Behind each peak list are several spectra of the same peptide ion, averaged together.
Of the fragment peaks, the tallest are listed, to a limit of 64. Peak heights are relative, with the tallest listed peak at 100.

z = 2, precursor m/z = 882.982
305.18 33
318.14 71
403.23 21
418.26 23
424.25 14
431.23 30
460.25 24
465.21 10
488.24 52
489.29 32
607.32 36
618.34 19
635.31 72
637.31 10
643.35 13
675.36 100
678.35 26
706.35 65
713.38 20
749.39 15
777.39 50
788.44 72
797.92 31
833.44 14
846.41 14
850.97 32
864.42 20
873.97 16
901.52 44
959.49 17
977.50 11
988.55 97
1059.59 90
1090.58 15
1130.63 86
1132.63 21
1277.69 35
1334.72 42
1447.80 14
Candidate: VAM(ox)LGFAASLLGEAITGK [0.99]
Modifications: oxidation on M3; Molecular formula: C79H133N19O24S; Intensity explained: 97%; Residues the ladder does not order: T16-K18
Peak annotations: 305.18 y3, 318.14 b3, 403.23 a4, 418.26 y4, 424.25 b5-CH4SO, 431.23 b4, 460.25 a5, 465.21 internal M(ox)LGF, 488.24 b5, 489.29 y5, 607.32 a6, 618.34 y6, 635.31 b6, 675.36 y7, 678.35 a7, 706.35 b7, 713.38 b8-CH4SO, 749.39 a8, 777.39 b8, 788.44 y8, 797.92 y16++, 833.44 y17++, 846.41 b9-H2O, 850.97 precursor-CH4SO++, 864.42 b9, 873.97 precursor-H2O++, 901.52 y9, 959.49 b10-H2O, 977.50 b10, 988.55 y10, 1059.59 y11, 1090.58 b11, 1130.63 y12, 1277.69 y13, 1334.72 y14, 1447.80 y15

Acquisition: In terms of species, the sample is from Zea mays. For these spectra the fragmentation method was CID.